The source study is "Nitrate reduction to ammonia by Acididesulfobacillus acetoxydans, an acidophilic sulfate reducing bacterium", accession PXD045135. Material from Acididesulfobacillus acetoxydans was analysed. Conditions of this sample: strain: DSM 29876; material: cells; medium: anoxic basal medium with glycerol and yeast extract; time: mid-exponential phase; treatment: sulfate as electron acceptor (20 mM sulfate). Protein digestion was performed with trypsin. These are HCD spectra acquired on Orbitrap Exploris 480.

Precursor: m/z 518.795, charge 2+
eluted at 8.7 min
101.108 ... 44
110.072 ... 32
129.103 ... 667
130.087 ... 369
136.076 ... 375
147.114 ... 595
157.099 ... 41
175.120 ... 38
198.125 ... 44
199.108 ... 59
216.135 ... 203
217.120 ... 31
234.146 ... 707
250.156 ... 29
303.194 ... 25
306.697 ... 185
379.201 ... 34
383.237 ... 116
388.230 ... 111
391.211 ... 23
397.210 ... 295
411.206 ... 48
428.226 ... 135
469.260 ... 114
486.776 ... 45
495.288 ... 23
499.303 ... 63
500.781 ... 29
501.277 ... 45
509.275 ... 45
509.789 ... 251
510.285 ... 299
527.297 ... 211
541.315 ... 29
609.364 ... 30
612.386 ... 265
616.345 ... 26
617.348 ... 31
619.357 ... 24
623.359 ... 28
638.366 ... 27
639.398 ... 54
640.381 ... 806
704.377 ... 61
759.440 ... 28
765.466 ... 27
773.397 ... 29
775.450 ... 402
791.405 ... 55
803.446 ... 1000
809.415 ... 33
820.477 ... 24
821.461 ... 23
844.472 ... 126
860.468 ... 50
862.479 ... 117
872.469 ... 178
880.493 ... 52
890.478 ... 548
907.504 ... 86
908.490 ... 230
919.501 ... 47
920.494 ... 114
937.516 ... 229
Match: VGDRVIYSK [near certain]
Modifications: none; Chemical formula: C46H77N13O14; Calculated monoisotopic mass: 1035.5713 Da; Matched intensity: 80%; Bonds covered: 8 of 8; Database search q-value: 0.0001; Taxon: Acididesulfobacillus acetoxydans; Observed mass: 1035.575 Da
Peak assignments: 101.11 (K immonium) | 129.10 (a2) | 130.09 (y1-NH3) | 136.08 (Y immonium) | 147.11 (y1) | 157.10 (b2) | 216.14 (y2-H2O) | 217.12 (y2-NH3) | 234.15 (y2) | 379.20 (y3-H2O) | 383.24 (y6^2) | 397.21 (y3) | 428.23 (b4) | 469.26 (y8^2) | 499.30 (a5) | 509.79 (precursor-H2O^2) | 527.30 (b5) | 609.36 (y5) | 612.39 (a6) | 623.36 (b6-NH3) | 640.38 (b6) | 765.47 (y6) | 775.45 (a7) | 803.45 (b7) | 862.48 (y7-H2O) | 872.47 (b8-H2O) | 880.49 (y7) | 890.48 (b8) | 919.50 (y8-H2O) | 920.49 (y8-NH3) | 937.52 (y8)